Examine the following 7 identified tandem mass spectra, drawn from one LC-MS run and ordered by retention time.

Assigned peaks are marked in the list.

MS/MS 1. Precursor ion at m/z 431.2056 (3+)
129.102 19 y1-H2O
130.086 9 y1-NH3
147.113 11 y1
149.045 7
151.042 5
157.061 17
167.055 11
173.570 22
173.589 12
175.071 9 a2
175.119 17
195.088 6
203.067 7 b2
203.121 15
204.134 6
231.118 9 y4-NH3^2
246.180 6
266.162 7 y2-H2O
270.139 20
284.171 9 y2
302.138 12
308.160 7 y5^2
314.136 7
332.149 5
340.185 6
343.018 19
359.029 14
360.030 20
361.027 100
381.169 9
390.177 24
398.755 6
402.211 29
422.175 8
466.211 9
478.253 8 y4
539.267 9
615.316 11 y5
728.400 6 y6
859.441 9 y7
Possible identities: {"SDMVMIHGHHK": "secure"}
Precursor error: -0.9 ppm
Share of listed intensity explained: 22%
Source protein: Peptidyl-glycine alpha-amidating monooxygenase (Pam, P97467)
Protein positions: 357-367
Organism: Mus musculus

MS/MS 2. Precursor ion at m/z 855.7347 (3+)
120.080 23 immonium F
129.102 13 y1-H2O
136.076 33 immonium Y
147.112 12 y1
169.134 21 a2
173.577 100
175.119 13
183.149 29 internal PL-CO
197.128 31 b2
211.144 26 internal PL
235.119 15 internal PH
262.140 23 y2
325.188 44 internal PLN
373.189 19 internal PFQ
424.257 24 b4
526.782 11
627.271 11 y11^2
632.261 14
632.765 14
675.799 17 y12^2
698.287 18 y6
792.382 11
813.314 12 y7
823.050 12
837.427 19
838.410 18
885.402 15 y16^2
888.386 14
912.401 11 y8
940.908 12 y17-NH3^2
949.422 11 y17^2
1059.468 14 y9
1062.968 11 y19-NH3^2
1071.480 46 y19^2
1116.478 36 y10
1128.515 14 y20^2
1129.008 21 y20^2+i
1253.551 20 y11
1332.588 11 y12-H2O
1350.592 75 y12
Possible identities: {"VPLNPFQANAYPHGFVDC[Methylthio]SSIDK": "secure"}
Precursor error: -0.2 ppm
Share of listed intensity explained: 75%
Source protein: Lactoperoxidase (Lpo, Q5SW46)
Protein positions: 677-699
Organism: Mus musculus

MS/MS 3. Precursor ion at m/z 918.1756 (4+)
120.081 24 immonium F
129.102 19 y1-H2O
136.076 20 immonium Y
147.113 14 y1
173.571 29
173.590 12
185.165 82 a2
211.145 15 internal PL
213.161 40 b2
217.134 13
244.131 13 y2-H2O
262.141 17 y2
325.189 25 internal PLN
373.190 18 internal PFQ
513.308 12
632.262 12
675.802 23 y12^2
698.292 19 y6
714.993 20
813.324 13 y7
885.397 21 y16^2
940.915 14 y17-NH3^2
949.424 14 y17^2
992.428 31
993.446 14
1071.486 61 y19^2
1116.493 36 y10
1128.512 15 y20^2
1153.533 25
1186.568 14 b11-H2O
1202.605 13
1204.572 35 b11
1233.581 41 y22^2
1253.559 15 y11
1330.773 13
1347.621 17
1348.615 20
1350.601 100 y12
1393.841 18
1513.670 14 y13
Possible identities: {"LVC[Methylthio]DNTGIDKVPLNPFQANAYPHGFVDC[Methylthio]SSIDK": "probable"}
Precursor error: -1.1 ppm
Share of listed intensity explained: 74%
Source protein: Lactoperoxidase (Lpo, Q5SW46)
Protein positions: 667-699
Organism: Mus musculus

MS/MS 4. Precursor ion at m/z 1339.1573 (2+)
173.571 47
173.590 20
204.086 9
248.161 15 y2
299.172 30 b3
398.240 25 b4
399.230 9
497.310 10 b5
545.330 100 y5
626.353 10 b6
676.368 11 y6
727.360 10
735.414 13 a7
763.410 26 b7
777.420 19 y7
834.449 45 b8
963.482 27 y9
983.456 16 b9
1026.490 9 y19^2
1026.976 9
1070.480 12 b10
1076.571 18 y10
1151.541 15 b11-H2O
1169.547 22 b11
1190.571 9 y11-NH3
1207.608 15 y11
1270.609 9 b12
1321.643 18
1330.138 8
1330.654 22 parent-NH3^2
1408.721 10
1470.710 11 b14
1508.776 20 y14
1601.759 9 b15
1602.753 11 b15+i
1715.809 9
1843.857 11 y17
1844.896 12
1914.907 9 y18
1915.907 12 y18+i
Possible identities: {"GLQVVEHAC[Methylthio]SVTSLMLGETMPSITK": "secure"}
Precursor error: +0.2 ppm
Share of listed intensity explained: 78%
Source protein: Methylmalonate-semialdehyde/malonate-semialdehyde dehydrogenase [acylating], mitochondrial (Aldh6a1, Q9EQ20)
Protein positions: 141-165
Organism: Mus musculus

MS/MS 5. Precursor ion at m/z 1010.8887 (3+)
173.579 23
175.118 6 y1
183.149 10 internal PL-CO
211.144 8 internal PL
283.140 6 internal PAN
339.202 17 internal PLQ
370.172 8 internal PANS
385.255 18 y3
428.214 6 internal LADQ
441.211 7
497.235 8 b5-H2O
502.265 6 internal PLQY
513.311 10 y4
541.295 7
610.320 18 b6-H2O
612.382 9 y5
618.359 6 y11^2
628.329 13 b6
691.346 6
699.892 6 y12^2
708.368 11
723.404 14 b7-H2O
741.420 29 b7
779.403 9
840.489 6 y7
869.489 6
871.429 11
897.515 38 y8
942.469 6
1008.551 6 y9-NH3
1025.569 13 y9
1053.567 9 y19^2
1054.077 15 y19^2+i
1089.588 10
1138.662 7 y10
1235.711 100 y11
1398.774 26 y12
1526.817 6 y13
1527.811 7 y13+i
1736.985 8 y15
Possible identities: {"SLADQLLIAPANSPLQYPLQGVEVQPLR": "secure"}
Precursor error: -3.5 ppm
Share of listed intensity explained: 82%
Source protein: Beta-1,4 N-acetylgalactosaminyltransferase 1 (B4galnt1, Q09200)
Protein positions: 131-158
Organism: Mus musculus

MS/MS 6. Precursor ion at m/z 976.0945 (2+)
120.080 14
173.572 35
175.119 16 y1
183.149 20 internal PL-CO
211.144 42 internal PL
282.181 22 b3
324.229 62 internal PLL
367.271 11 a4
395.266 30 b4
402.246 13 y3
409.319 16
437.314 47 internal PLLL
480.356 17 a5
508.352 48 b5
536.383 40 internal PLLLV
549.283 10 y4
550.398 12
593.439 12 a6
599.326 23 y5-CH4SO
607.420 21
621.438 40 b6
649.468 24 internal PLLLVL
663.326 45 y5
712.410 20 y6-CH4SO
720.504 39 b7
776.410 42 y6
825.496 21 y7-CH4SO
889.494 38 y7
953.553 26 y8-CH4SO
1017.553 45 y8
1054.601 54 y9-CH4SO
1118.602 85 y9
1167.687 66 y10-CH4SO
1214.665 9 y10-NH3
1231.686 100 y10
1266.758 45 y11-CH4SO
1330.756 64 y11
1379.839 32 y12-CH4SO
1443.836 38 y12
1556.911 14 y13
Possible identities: {"LAPLLLVLTQLINM[Oxidation]NLR": "secure"}
Precursor error: +2.3 ppm
Share of listed intensity explained: 93%
Source protein: UDP-glucose:glycoprotein glucosyltransferase 1 (Uggt1, Q6P5E4)
Protein positions: 1003-1019
Organism: Mus musculus

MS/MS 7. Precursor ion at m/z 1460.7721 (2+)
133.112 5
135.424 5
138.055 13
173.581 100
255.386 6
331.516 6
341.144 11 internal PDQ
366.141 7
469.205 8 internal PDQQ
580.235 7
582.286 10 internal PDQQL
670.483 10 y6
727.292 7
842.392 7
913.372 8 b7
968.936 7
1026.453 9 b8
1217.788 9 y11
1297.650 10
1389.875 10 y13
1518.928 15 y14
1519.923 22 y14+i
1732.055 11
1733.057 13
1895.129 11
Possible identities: {"WEEPDQQLYNVEATSYALLALLLLK": "probable"}
Precursor error: +0.9 ppm
Share of listed intensity explained: 34%
Source protein: Complement C3 (C3, P01027)
Protein positions: 1220-1244
Organism: Mus musculus

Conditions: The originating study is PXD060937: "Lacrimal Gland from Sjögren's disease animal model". Sample organism: Mus musculus. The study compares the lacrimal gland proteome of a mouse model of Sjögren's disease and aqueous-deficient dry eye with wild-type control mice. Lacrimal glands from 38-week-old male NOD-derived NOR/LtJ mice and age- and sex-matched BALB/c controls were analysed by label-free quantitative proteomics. Lacrimal glands lysed in 8 M urea buffer, sonicated; 200 µg protein digested with trypsin/Lys-C on S-Trap; nanoLC (C18, 120 min gradient) on Orbitrap Fusion, DDA top-20 HCD, label-free quantitation. Sample conditions: material: lacrimal gland; strain: BALB/c; health: healthy control; time: 38 weeks of age; extract: urea lysate, S-Trap tryptic digest. Proteins were digested with trypsin. MS2 spectra: HCD, acquired on Orbitrap Fusion ETD.